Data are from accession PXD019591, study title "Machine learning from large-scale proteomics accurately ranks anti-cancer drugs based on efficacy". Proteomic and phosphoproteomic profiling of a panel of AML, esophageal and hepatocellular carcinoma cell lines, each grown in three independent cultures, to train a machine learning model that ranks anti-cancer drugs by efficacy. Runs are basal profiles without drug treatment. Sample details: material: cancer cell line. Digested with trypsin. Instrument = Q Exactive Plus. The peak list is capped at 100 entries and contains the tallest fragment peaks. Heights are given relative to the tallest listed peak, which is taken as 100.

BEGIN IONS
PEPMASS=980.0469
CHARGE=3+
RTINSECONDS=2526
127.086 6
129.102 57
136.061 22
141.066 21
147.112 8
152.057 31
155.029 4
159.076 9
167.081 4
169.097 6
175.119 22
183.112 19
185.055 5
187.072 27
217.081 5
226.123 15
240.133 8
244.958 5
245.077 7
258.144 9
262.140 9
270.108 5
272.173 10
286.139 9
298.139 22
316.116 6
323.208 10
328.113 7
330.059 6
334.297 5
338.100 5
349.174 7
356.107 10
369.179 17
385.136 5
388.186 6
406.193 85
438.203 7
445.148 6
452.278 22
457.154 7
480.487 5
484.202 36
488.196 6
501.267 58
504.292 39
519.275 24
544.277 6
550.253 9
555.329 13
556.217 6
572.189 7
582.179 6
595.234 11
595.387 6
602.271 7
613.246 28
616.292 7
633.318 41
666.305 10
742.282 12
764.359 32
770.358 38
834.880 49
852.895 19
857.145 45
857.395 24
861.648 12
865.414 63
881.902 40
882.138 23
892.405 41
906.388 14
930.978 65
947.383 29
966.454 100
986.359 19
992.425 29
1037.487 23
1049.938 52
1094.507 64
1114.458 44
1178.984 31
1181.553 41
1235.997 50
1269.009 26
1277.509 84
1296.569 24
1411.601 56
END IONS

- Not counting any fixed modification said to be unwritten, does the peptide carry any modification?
  Yes, as follows: phosphorylation on T4.

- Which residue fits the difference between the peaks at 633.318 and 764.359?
  Gap: 131.041 | Match: methionine (M) | Residue mass: 131.040

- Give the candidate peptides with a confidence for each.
  ADVT[Phospho]DEEDEADEKDDSGATTMNIGSDK
Probability: 0.99

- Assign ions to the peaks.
  * 147.112 = y1
* 262.140 = y2
* 349.174 = y3
* 406.193 = y4
* 519.275 = y5
* 633.318 = y6
* 764.359 = y7
* 865.414 = y8
* 966.454 = y9
* 1037.487 = y10
* 1094.507 = y11
* 1181.553 = y12
* 1296.569 = y13
* 1411.601 = y14
* 770.358 = y15++
* 834.880 = y16++
* 992.425 = y19++
* 1049.938 = y20++
* 1114.458 = y21++
* 1178.984 = y22++
* 187.072 = b2
* 286.139 = b3
* 582.179 = b5
* 129.102 = y1-H2O
* 388.186 = y4-H2O
* 501.267 = y5-H2O
* 616.292 = y6-NH3
* 369.179 = b4-H3PO4
* 484.202 = b5-H3PO4
* 613.246 = b6-H3PO4
* 742.282 = b7-H3PO4
* 986.359 = b9-H3PO4
* 159.076 = a2
* 258.144 = a3
* 947.383 = precursor-H3PO4+++
* 217.081 = int(DE-CO)
* 245.077 = int(DE)
* 316.116 = int(DEA)
* 488.196 = int(DEKD)

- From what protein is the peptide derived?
  Coiled-coil domain-containing protein 43 (CCDC43, Q96MW1), residues 136 to 162.

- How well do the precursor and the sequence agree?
  The deviation from the calculated m/z of 980.0483 is -1.4 ppm.